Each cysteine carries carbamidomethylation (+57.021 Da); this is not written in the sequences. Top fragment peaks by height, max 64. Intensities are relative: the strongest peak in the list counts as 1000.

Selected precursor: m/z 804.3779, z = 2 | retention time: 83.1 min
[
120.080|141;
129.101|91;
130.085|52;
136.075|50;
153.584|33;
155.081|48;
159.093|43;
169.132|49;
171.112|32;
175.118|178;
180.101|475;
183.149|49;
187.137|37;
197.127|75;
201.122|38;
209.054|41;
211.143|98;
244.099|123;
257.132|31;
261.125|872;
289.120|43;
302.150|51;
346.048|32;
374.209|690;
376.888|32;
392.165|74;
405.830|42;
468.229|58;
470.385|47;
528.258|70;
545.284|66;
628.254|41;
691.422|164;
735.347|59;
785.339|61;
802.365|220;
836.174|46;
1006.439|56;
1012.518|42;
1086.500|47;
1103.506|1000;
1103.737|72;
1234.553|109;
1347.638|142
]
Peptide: IM[Oxidation]LMPGFPCPLCR [confident]
Mods: oxidation on M2 | Elemental formula: C70H114N18O17S4 | Error: -5.0 ppm | Protein: Uncharacterized protein (NITMOv2_3627, A0A0K2GGQ6) | Protein positions: 269-281 | Protein's organism: Nitrospira moscoviensis | Neutral mass: 1606.741 Da | Order not shown by the fragments: I1-M2, P5-F7, P8-C9, P10-C12
Fragment matches:
[
120.080|141 "F immonium";
129.101|91 "none";
130.085|52 "none";
136.075|50 "none";
153.584|33 "none";
155.081|48 "internal PG";
159.093|43 "none";
169.132|49 "none";
171.112|32 "none";
175.118|178 "y(1)+";
180.101|475 "none";
183.149|49 "internal PL-CO";
187.137|37 "none";
197.127|75 "b(2)-CH4SO+";
201.122|38 "none";
209.054|41 "none";
211.143|98 "internal PL";
244.099|123 "none";
257.132|31 "none";
261.125|872 "b(2)+";
289.120|43 "none";
302.150|51 "internal PGF";
346.048|32 "none";
374.209|690 "b(3)+";
376.888|32 "none";
392.165|74 "internal M[Oxidation]LM";
405.830|42 "none";
468.229|58 "none";
470.385|47 "none";
528.258|70 "y(4)-NH3+";
545.284|66 "y(4)+";
628.254|41 "internal PCPLC";
691.422|164 "none";
735.347|59 "none";
785.339|61 "y(6)-NH3+";
802.365|220 "y(6)+";
836.174|46 "none";
1006.439|56 "none";
1012.518|42 "none";
1086.500|47 "none";
1103.506|1000 "y(9)+";
1103.737|72 "none";
1234.553|109 "y(10)+";
1347.638|142 "y(11)+"
]

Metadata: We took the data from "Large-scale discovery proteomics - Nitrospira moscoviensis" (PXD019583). Sample: Nitrospira moscoviensis. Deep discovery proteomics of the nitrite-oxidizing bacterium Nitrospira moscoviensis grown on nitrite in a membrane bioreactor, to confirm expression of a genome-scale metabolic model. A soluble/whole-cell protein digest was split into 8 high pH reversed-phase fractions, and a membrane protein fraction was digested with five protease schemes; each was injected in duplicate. Sample details: run type: fraction series; strain: M-1; genome: NZ_CP011801.1; material: cells; medium: NOB mineral salts medium with nitrite; setting: membrane bioreactor, steady state; extract: soluble protein fraction, high pH reversed-phase fractionated; fraction: high pH fraction 8. The proteins were cleaved with trypsin. Spectrometer: Q Exactive.